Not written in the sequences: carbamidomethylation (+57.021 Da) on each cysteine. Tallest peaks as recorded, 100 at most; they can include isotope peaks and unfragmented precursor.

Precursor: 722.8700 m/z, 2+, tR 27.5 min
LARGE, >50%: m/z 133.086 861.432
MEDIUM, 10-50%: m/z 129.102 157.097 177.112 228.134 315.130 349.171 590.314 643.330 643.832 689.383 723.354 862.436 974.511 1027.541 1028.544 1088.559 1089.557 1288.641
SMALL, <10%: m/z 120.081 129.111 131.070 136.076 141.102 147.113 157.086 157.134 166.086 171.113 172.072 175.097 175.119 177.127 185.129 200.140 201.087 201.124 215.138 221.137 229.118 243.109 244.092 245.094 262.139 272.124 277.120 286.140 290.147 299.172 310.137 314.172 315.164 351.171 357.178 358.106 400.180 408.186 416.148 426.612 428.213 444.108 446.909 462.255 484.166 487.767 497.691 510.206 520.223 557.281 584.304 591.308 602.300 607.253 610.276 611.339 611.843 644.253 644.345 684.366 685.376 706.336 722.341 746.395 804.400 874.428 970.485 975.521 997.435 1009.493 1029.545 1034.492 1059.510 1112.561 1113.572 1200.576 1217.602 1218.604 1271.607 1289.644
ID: [+43.0058]-IAENLGDVQISDK - very high, 99%
Mods: carbamylation on the N-terminus
Observed mass: 1443.725 Da
Stretches of unproven order: G6-D7
Peak labels:
mz,ion
129.102,a1
147.113,y1
157.097,b1
200.140,a2
228.134,b2
262.139,y2
272.124,GDV internal
286.140,LGD internal
315.130,AEN internal
349.171,y3
357.178,b3
400.180,NLGD internal
428.213,AENL internal
462.255,y4
584.304,b5
590.314,y5
689.383,y6
861.432,y8
862.436,y8+i
974.511,y9
975.521,y9+i
1088.559,y10
1089.557,y10+i
1200.576,y11-NH3
1217.602,y11
1218.604,y11+i
1271.607,y12-NH3
1288.641,y12
1289.644,y12+i

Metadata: The sample originates from Homo sapiens. Sample conditions: run type: fraction series; strain: HEK293; material: cells; fraction: 02. Digestion was done with trypsin. Method used for fragmentation: HCD.